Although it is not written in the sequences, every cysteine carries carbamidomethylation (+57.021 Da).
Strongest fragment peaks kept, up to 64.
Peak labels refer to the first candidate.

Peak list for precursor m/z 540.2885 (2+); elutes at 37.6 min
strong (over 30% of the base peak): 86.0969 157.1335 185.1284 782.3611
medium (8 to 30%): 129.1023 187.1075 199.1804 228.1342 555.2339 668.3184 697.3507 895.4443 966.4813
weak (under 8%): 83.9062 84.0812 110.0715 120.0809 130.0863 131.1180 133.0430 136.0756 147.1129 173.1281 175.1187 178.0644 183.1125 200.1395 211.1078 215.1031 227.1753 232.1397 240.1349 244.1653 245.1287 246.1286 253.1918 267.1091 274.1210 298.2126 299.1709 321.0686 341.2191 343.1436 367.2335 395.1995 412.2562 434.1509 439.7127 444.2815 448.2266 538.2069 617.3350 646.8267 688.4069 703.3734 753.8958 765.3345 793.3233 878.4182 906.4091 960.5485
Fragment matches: y1 (175.1187) | y2 (232.1397) | y3 (395.1995) | y4 (555.2339) | y5 (668.3184) | y6 (782.3611) | y7 (895.4443) | y7^2 (448.2266) | y8 (966.4813) | b2 (185.1284) | b3 (298.2126) | b4 (412.2562) | y4-17 (538.2069) | y6-17 (765.3345) | y7-17 (878.4182) | y7-17^2 (439.7127) | a2 (157.1335) | internal IN-28 (200.1395) | internal IN (228.1342) | internal IC-28 (246.1286) | internal IC (274.1210) | internal AIN (299.1709) | internal INI (341.2191) | imm. L/I (86.0969) | imm. C(cam) (133.0430) | imm. Y (136.0756)
Rank 1: IAINICYGR
Confidence: high, 99%
PTMs: only the fixed ones | Formula: C47H78N14O13S | Calculated mass: 1078.5593 Da | Error: +2.9 ppm | Explained intensity: 75% | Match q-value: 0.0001 | Protein: Beta-ureidopropionase (PSYICH_LOCUS9571, A0A9P0GEC2) | Protein's organism: Psylliodes chrysocephalus | Residues whose order the peaks leave open: none

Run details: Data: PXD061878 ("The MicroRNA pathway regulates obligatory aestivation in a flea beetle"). Biological source: Psylliodes chrysocephalus. The peptides come from proteins digested with trypsin. The fragmentation method was HCD, and the measurements were made on Q Exactive.